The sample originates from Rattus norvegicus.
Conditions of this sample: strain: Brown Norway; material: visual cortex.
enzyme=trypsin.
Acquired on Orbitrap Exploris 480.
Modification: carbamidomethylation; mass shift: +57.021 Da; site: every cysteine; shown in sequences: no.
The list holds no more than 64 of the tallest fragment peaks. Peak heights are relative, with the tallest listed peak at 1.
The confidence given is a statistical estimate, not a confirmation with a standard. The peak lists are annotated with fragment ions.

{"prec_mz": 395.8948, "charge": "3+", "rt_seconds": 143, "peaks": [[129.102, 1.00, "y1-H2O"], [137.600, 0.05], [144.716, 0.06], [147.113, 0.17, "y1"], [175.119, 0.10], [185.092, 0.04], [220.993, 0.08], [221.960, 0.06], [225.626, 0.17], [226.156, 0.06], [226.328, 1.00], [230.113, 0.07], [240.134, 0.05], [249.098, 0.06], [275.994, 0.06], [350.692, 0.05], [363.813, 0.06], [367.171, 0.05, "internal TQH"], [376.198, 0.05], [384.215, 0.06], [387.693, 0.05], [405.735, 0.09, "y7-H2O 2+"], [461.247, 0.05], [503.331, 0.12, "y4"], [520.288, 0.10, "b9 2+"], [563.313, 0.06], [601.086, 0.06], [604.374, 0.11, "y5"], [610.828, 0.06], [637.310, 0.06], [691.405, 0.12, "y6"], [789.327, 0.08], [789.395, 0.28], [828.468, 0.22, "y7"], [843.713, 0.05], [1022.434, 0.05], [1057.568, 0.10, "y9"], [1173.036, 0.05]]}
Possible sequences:
* KTQHSTLSRK (confidence 0.99)
Modifications: none
Elemental formula: C49H88N18O16
Mass error: +0.0 ppm
Bond coverage: 6 of 9